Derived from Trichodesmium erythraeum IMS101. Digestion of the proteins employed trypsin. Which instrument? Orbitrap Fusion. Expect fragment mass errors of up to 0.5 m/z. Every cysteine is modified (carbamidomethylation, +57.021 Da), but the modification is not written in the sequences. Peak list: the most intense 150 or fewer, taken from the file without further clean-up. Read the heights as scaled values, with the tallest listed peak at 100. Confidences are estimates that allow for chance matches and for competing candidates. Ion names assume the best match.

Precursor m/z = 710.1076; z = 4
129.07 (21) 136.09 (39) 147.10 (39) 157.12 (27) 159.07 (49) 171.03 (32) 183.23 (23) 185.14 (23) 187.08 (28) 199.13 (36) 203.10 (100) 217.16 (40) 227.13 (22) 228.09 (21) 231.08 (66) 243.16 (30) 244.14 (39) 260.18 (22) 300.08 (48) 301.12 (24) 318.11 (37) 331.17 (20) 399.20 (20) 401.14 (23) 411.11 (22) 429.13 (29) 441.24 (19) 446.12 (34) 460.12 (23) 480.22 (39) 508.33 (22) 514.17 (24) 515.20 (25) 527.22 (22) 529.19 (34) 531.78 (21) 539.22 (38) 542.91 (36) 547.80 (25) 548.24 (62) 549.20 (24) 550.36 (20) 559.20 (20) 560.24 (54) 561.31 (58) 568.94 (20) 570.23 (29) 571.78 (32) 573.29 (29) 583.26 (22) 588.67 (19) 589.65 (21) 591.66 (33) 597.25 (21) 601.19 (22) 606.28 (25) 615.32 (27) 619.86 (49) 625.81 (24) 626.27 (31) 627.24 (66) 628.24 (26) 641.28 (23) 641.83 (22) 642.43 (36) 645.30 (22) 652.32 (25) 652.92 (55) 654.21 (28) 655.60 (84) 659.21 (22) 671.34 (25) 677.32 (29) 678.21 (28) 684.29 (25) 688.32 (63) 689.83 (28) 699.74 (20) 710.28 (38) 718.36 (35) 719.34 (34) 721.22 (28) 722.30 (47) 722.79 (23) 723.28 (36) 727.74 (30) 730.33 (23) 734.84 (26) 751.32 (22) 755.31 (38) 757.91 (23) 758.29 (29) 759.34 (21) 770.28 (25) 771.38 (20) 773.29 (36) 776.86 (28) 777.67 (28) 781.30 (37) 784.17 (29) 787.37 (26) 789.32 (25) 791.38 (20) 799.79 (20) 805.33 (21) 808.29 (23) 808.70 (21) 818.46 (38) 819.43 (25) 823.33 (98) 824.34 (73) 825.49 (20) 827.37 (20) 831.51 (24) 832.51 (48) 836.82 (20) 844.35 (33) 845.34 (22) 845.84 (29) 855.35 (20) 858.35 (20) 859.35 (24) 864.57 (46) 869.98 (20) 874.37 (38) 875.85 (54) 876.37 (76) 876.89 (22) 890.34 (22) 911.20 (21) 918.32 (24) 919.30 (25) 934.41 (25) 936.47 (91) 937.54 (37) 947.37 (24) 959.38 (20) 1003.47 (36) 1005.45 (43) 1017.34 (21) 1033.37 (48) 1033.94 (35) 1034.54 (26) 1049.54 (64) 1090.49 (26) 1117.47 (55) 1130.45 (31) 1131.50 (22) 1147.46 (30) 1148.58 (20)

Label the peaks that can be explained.
m/z 147.10: y1
m/z 260.18: y2
m/z 480.22: y4
m/z 722.30: y7
m/z 823.33: y8
m/z 936.47: y9
m/z 1049.54: y10
m/z 1148.58: y11
m/z 890.34: y16²⁺
m/z 947.37: y17²⁺
m/z 1005.45: y18²⁺
m/z 1033.37: y19²⁺
m/z 231.08: b2
m/z 318.11: b3
m/z 659.21: b6
m/z 129.07: y1-H2O
m/z 243.16: y2-NH3
m/z 805.33: y8-H2O
m/z 300.08: b3-H2O
m/z 527.22: b5-H2O
m/z 641.28: b6-H2O
m/z 203.10: a2
m/z 776.86: b14²⁺ or y14²⁺
m/z 136.09: immonium Y
m/z 937.54: y9+i

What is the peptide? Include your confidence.
TESVQNIGDNEVHEHVILTGNAGYLK
Posterior probability: 0.99
Other contenders: none found

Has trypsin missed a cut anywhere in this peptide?
It has none.

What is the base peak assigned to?
The peak at m/z 203.10 is assigned to a2, which represents the first 2 residues (TE), charge 1+, minus CO.

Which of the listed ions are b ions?
b2, b3 and b6.

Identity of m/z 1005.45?
m/z 1005.45 corresponds to y18²⁺, i.e. the last 18 residues (DNEVHEHVILTGNAGYLK), charge 2+.